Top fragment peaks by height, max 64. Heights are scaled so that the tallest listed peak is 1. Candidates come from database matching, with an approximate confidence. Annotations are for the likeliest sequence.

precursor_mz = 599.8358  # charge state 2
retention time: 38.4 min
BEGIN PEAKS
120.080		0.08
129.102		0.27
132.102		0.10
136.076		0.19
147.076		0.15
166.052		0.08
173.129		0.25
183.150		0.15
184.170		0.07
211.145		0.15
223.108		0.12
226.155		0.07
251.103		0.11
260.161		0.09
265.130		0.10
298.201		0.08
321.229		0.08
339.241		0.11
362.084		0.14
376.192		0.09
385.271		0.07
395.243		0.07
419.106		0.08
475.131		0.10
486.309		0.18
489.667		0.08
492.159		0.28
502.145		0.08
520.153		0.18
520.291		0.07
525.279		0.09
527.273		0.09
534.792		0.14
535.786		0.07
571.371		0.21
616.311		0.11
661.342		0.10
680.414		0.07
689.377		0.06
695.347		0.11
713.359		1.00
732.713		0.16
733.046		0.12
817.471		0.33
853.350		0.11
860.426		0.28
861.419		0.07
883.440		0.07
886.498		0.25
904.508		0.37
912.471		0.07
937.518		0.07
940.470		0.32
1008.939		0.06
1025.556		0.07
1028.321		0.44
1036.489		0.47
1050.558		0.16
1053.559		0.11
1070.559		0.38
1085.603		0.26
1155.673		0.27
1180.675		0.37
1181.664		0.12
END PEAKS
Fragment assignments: 120.080: imm F, 132.102: y1, 136.076: imm Y, 226.155: b2, 321.229: b3-H2O, 339.241: b3, 486.309: b4, 525.279: b9-H2O^2, 535.786: y9^2, 616.311: y5, 680.414: b6, 689.377: int. PIFPPH, 695.347: y6-H2O, 713.359: y6, 817.471: b7, 860.426: y7, 886.498: b8-H2O, 904.508: b8, 1050.558: b9-NH3, 1070.559: y9
Top candidate: KPIFPPHSYI
ID confidence: 0.99
Molecular formula: C60H87N13O13
Explained intensity: 39%
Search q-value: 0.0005
Protein match: Homeodomain-interacting protein kinase 3 (HIPK3, Q9H422)
Species: Homo sapiens
Measured neutral mass: 1197.657 Da
Stretches of unproven order: none

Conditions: The sample is from Homo sapiens. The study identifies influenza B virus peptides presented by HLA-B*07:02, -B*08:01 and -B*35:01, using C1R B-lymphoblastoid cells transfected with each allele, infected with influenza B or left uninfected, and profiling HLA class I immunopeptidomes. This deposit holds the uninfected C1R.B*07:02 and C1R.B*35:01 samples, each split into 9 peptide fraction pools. Prep note: protease digestion skipped. The instrument in this experiment was Q Exactive.